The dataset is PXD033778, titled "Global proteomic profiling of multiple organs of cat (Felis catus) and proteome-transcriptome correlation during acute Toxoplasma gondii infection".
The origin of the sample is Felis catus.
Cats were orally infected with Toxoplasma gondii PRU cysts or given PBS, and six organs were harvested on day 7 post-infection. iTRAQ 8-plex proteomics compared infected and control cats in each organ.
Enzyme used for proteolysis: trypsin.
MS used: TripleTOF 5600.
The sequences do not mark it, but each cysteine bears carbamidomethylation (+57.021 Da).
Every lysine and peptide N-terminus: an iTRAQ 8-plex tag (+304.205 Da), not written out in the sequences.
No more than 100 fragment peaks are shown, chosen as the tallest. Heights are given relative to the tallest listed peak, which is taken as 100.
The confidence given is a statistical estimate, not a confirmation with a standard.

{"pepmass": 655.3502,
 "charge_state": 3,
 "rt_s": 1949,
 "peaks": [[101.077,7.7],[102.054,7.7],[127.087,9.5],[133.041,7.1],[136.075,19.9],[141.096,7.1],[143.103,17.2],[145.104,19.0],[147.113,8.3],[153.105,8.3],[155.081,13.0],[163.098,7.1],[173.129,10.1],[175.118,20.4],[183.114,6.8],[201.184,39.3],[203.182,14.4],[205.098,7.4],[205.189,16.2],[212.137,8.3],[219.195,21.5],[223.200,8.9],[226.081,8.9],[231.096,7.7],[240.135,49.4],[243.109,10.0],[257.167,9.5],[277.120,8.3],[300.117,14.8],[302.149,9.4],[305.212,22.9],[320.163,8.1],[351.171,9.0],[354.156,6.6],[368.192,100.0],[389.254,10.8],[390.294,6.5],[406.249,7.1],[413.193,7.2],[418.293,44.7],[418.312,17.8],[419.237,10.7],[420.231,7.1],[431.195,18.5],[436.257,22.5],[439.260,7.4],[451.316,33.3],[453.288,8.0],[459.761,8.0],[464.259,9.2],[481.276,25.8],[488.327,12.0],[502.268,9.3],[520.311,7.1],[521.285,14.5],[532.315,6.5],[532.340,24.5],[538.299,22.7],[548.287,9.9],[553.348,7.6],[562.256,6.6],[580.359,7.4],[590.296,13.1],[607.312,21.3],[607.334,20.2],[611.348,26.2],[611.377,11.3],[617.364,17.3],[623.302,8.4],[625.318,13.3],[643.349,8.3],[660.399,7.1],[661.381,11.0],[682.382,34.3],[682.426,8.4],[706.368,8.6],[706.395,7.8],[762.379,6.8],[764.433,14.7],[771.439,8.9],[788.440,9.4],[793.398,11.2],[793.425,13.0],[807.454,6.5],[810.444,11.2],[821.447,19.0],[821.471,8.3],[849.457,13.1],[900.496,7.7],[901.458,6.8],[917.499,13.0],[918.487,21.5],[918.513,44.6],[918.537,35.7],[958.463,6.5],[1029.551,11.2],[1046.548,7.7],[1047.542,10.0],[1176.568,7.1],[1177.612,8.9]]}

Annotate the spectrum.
{"175.118": "y_1 +R", "389.254": "y_3 +IT", "488.327": "y_4 +V", "617.364": "y_5 +E", "764.433": "y_6 +F", "821.447": "y_7 +G", "918.513": "y_8 +P", "459.761": "y_8^2", "1047.542": "y_9 +E", "1176.568": "y_10 +E", "418.293": "b_1 +I", "532.340": "b_2 +N", "660.399": "b_3 +Q", "917.499": "b_5 +QE", "1046.548": "b_6 +E", "900.496": "y_8-18", "1029.551": "y_9-18", "771.439": "b_4-17", "302.149": "int. PGF", "431.195": "int. EPGF", "643.349": "int. PGFEVI", "102.054": "immonium E", "305.212": "whole tag"}

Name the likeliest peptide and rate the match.
INQQEEPGFEVITR
Confidence: high, 99%

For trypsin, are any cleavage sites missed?
No missed cleavages.

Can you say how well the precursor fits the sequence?
The calculated m/z equals 655.3512; accordingly, the error equals -1.5 ppm.